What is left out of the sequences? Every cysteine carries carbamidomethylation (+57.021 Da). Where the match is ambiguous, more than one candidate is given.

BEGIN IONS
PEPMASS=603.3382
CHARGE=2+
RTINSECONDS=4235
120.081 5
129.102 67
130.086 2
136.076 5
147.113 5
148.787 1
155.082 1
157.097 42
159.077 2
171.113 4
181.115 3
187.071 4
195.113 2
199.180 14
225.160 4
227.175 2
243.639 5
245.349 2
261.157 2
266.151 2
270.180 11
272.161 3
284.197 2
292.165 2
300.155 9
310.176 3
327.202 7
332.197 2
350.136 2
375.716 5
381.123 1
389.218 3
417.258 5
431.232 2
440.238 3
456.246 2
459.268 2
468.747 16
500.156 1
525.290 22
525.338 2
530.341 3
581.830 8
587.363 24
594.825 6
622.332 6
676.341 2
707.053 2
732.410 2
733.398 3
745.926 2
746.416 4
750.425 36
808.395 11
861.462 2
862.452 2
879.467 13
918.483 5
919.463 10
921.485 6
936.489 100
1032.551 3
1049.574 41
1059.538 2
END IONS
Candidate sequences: {"[Carbamyl]-IIGEYGLRNK": "leaning", "[Carbamyl]-LIGEYGLRNK": "doubtful"}
What each peak is for the leading candidate:
  129.10 a1
  130.09 y1-NH3
  136.08 immonium Y
  147.11 y1
  157.10 b1
  159.08 GE-CO internal
  171.11 IG internal
  187.07 GE internal
  261.16 y2
  270.18 b2
  300.16 IGE internal
  327.20 b3
  350.14 GEY internal
  375.72 y6^2
  417.26 y3
  431.23 y7-H2O^2
  440.24 y7^2
  456.25 b4
  468.75 y8^2
  525.29 y9^2
  530.34 y4
  587.36 y5
  594.83 parent-NH3^2
  733.40 y6-NH3
  750.43 y6
  861.46 y7-H2O
  879.47 y7
  918.48 y8-H2O
  919.46 y8-NH3
  936.49 y8
  1032.55 y9-NH3
  1049.57 y9

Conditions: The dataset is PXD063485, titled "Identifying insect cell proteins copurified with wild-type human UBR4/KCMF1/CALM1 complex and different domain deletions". Organism(s): Trichoplusia ni. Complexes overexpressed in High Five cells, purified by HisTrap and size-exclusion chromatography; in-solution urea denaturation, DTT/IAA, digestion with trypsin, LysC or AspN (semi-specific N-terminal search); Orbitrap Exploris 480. Experimental condition: strain: High Five cells; material: purified recombinant human UBR4/KCMF1/CALM1 complex with copurified insect proteins; extract: HisTrap affinity and size-exclusion purification. The protein sample was treated with trypsin for digestion. These are HCD spectra acquired on Orbitrap Exploris 480.